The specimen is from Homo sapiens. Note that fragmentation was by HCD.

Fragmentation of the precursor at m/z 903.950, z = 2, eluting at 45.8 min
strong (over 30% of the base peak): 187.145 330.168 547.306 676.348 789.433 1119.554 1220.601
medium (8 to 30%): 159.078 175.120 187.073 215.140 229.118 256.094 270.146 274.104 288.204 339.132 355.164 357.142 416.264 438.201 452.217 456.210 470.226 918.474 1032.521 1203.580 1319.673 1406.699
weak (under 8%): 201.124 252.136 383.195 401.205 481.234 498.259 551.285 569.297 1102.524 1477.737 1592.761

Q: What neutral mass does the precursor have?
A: 1805.885 Da = 2 × (m/z − 1.00728).

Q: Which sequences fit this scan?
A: TIDASVTSNEIEMQLR [very high]

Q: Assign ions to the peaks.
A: 159.078 [int AS]; 175.120 [y1]; 187.073 [int DA]; 187.145 [a2]; 201.124 [int VT]; 215.140 [b2]; 229.118 [int ID]; 256.094 [int DAS-18]; 274.104 [int DAS]; 288.204 [y2]; 330.168 [b3]; 383.195 [b4-18]; 401.205 [b4]; 416.264 [y3]; 470.226 [b5-18]; 547.306 [y4]; 569.297 [b6-18]; 676.348 [y5]; 789.433 [y6]; 918.474 [y7]; 1032.521 [y8]; 1102.524 [y9-17]; 1119.554 [y9]; 1203.580 [y10-17]; 1220.601 [y10]; 1319.673 [y11]; 1406.699 [y12]; 1477.737 [y13]; 1592.761 [y14]

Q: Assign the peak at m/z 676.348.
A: The peak at m/z 676.348 belongs to y5, i.e. the last 5 residues (EMQLR), charge 1+.